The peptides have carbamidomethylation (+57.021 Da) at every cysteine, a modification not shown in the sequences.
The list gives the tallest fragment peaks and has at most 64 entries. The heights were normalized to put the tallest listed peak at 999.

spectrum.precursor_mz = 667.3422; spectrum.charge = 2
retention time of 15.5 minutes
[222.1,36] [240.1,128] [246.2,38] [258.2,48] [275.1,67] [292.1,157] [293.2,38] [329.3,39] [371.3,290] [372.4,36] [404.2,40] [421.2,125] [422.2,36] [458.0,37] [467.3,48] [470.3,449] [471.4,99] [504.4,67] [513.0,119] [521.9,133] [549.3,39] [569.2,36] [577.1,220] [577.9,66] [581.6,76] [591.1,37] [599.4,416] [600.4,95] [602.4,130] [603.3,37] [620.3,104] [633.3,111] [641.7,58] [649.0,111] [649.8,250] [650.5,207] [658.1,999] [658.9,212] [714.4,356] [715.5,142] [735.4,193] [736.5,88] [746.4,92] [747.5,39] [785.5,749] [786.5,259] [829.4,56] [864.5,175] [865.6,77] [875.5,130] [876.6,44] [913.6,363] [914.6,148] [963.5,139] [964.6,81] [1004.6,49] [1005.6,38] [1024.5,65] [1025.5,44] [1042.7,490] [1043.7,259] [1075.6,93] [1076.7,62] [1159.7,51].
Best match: YQEKADEVPVR
Confidence in the match: high, 99%
Precursor mass error: +1.8 ppm
Share of listed intensity explained: 74%
Backbone bonds with an ion: 8 of 10
Protein: DNA-directed RNA polymerase subunit epsilon (rpoY, O31718)
Residues: 7-17
Species: Bacillus subtilis
Stretches of unproven order: Y1-Q2, P9-V10
Matched peaks: {"y3": 371.3, "y4": 470.3, "y5": 599.4, "y6": 714.4, "y7": 785.5, "y8": 913.6, "y9": 1042.7, "b2": 292.1, "b3": 421.2, "b4": 549.3, "b5": 620.3, "b6": 735.4, "b7": 864.5, "b8": 963.5, "b10": 1159.7, "y9-H2O^2+": 513.0, "y10-H2O^2+": 577.1, "b2-NH3": 275.1, "b3-NH3": 404.2, "y9^2+ or b9-H2O^2+": 521.9, "p-H2O^2+": 658.1, "y3 isotope": 372.4, "b3 isotope": 422.2, "y4 isotope": 471.4, "y5 isotope": 600.4, "y6 isotope": 715.5, "b6 isotope": 736.5, "y7 isotope": 786.5, "b7 isotope": 865.6, "y8 isotope": 914.6, "b8 isotope": 964.6, "y9 isotope": 1043.7}

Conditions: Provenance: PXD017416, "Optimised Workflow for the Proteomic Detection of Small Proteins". The sample comes from Bacillus subtilis subsp. subtilis str. 168. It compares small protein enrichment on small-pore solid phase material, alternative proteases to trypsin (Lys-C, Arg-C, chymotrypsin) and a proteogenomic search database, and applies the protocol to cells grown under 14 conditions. Sample conditions: strain: 168 trp+; material: cells (intracellular proteins); extract: Arg-C digest; method: LTQ Orbitrap Elite, CID. The peptides come from proteins digested with trypsin. Method used for fragmentation: CID. Expect fragment mass errors of up to 0.5 m/z.